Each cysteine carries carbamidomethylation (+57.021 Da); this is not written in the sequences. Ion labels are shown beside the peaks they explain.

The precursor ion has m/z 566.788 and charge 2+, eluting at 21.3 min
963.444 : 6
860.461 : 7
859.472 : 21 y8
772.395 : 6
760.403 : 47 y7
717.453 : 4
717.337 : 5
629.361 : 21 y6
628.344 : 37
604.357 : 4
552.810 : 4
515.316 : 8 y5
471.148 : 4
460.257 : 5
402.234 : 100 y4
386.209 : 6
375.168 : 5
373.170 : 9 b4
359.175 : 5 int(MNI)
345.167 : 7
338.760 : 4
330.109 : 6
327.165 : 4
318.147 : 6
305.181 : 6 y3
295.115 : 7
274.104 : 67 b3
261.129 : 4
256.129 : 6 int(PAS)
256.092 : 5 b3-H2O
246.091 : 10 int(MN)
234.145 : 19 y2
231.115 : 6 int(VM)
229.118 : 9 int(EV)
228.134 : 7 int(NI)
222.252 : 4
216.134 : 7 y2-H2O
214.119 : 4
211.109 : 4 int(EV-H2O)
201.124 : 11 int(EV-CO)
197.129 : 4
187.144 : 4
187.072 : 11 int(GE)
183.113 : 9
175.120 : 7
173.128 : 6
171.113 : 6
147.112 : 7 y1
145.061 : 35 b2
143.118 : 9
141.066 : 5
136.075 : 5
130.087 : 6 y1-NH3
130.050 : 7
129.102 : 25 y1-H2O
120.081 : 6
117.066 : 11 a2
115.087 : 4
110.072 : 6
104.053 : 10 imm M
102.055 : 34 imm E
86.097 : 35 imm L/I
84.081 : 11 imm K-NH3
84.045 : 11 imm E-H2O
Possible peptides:
1. SGEVMNIPASK 99%
Modifications: none
Elemental formula: C47H81N13O17S
Calculated mass: 1131.5594 Da
Matched intensity: 72%
Bond coverage: 9 of 10
Protein match: DNA-binding protein HU (hup, B0MEU3)
Protein positions: 65-75
Organism: Anaerostipes caccae
Order not fixed by the main ion series: S1-G2

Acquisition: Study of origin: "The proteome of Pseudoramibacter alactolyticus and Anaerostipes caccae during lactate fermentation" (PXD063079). Species in the dataset: Anaerostipes caccae and Pseudoramibacter alactolyticus. Recorded for this sample: material: cells; time: mid-exponential phase. The sample was digested using trypsin. Instrument: Q Exactive, HCD.